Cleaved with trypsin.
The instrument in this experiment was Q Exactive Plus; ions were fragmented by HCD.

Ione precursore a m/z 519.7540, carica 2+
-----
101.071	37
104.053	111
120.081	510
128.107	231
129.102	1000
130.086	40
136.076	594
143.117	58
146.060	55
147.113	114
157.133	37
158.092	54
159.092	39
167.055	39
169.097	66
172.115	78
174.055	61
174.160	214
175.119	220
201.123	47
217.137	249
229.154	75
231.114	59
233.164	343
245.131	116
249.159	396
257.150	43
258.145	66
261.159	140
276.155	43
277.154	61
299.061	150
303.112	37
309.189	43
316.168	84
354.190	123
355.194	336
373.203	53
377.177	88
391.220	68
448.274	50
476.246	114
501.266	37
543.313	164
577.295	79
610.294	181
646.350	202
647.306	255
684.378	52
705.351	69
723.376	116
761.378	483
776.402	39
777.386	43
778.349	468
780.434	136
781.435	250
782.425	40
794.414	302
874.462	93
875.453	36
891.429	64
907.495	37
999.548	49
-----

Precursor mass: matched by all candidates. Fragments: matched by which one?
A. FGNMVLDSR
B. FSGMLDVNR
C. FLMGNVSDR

(C)
b and y ions matched to peaks: 3 for A, 2 for B and 7 for C.

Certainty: almost certain, 99%
Assigned peaks: 175.119 = y1; 377.177 = y3; 476.246 = y4; 647.306 = y6; 778.349 = y7; 891.429 = y8; 261.159 = b2; 158.092 = y1-NH3; 233.164 = a2; 303.112 = int. MGN; 104.053 = immonium M; 120.081 = immonium F